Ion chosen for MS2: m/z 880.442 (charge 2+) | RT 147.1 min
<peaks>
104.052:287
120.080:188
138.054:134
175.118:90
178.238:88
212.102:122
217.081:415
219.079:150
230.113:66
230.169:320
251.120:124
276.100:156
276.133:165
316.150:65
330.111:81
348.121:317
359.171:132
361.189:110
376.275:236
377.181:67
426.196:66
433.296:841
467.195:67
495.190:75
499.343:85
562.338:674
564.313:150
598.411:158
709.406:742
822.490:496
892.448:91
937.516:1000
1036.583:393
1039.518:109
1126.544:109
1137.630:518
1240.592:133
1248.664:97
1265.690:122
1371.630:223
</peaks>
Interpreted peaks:
| m/z | ion |
|---|---|
| 376.28 | y(1)+ |
| 433.30 | y(2)+ |
| 562.34 | y(3)+ |
| 709.41 | y(4)+ |
| 822.49 | y(5)+ |
| 937.52 | y(6)+ |
| 1036.58 | y(7)+ |
| 1137.63 | y(8)+ |
| 1265.69 | y(9)+ |
| 217.08 | b(2)+ |
| 348.12 | b(3)+ |
| 495.19 | b(4)+ |
| 1248.66 | y(9)-NH3+ |
| 330.11 | b(3)-H2O+ |
| 467.20 | a(4)+ |
| 212.10 | internal-QT-H2O |
| 230.11 | internal-QT |
| 276.13 | internal-FQ |
| 316.15 | internal-TVD |
| 359.17 | internal-FQT-H2O |
| 377.18 | internal-FQT |
| 104.05 | M immonium |
| 120.08 | F immonium |
| 230.17 | intact tag |
Top hit: TDMFQTVDLFEGK(tmt), probability 0.99
Modified residues: a TMT 6/10/11-plex tag on K13 | Theoretical neutral mass: 1758.8701 Da | Intensity explained: 79% | Cleavages seen: 11 of 12 | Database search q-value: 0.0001 | Source protein: Transgelin (TAGLN, A0ABI8ADB1) | Residues: 138-150 | Species: Felis catus | Measured neutral mass: 1758.869 Da | Order taken from the database: T1-D2

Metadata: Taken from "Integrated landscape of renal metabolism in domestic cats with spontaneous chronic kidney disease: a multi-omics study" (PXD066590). The analysed material came from Felis catus. Recorded for this sample: material: kidney cortex. enzyme=trypsin. MS instrument: Orbitrap Fusion Lumos.